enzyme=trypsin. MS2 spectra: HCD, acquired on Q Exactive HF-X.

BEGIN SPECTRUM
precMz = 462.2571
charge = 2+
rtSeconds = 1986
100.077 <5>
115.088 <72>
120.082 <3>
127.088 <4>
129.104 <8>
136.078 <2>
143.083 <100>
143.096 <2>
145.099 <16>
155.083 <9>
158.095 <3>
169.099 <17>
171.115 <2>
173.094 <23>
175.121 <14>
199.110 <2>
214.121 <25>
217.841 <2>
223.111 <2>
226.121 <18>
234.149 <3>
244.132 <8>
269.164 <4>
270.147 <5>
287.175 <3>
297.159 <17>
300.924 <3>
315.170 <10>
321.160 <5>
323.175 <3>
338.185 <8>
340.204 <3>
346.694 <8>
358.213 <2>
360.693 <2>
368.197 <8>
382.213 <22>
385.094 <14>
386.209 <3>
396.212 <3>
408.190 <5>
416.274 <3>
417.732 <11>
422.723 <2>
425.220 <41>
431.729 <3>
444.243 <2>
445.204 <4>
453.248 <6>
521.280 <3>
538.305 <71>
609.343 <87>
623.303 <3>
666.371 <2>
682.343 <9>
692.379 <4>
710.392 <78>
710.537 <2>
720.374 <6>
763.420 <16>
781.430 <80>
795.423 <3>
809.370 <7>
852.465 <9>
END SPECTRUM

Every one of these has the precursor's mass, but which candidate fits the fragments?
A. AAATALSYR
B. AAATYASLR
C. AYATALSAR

A, which is AAATALSYR.

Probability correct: 99%
Fragment assignments: 143.083: b2, 609.343: y5, 781.430: y7, 710.392: y6, 115.088: a2, 538.305: y4, 425.220: y3, 214.121: b3, 173.094: internal-AT, 382.213: y7-H2O^2+, 226.121: internal-AAT-H2O, 297.159: b4-H2O, 145.099: internal-AT-CO, 763.420: y7-H2O, 175.121: y1, 417.732: y8-H2O^2+, 315.170: b4, 155.083: internal-AT-H2O, 852.465: y8, 346.694: y6-H2O^2+, 368.197: b5-H2O, 244.132: internal-AAT, 338.185: y2, 453.248: parent-H2O^2+, 321.160: y2-NH3, 408.190: y3-NH3, 692.379: y6-H2O, 521.280: y4-NH3, 287.175: a4, 158.095: y1-NH3, 386.209: b5, 358.213: a5, 136.078: imm Y